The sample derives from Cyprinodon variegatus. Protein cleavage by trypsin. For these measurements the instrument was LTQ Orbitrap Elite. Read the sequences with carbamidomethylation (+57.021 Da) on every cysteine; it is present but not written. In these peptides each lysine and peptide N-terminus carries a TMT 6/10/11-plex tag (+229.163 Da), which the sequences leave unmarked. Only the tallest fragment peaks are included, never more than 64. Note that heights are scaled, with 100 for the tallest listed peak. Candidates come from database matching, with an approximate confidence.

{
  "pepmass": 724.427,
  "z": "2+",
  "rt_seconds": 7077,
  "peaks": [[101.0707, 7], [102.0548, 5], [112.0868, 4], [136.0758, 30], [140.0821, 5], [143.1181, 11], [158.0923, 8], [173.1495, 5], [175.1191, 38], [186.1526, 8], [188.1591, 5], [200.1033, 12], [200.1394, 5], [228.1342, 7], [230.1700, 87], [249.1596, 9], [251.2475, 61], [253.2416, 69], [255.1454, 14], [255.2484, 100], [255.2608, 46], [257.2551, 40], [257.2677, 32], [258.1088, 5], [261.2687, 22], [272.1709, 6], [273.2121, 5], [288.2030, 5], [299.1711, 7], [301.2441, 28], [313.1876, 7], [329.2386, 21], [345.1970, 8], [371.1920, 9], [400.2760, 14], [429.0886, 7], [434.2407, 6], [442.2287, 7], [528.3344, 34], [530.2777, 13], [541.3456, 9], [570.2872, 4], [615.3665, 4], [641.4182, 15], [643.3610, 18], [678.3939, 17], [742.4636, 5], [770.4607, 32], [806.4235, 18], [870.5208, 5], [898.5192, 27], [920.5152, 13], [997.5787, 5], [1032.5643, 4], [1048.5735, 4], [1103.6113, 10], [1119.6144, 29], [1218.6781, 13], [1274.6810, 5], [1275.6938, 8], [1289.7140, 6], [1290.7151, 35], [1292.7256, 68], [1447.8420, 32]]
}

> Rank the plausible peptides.
VAQLEQVYIR
Confidence: 99%
Other candidates: none

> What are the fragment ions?
* 101.0707 = Q immonium
* 102.0548 = E immonium
* 112.0868 = R-NH3 immonium
* 136.0758 = Y immonium
* 158.0923 = y1-NH3
* 175.1191 = y1
* 230.1700 = whole tag
* 288.2030 = y2
* 301.2441 = a1
* 313.1876 = internal AQL
* 329.2386 = b1
* 371.1920 = internal QLE
* 400.2760 = b2
* 434.2407 = y3-NH3
* 442.2287 = internal AQLE
* 528.3344 = b3
* 641.4182 = b4
* 678.3939 = y5
* 742.4636 = a5
* 770.4607 = b5
* 870.5208 = a6
* 898.5192 = b6
* 920.5152 = y7
* 997.5787 = b7
* 1048.5735 = y8
* 1119.6144 = y9
* 1447.8420 = prec

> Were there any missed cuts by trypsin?
Missed cleavages: none.

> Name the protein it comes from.
Small nuclear ribonucleoprotein Sm D3 (A0A3Q2C6V9), residues 55 to 64.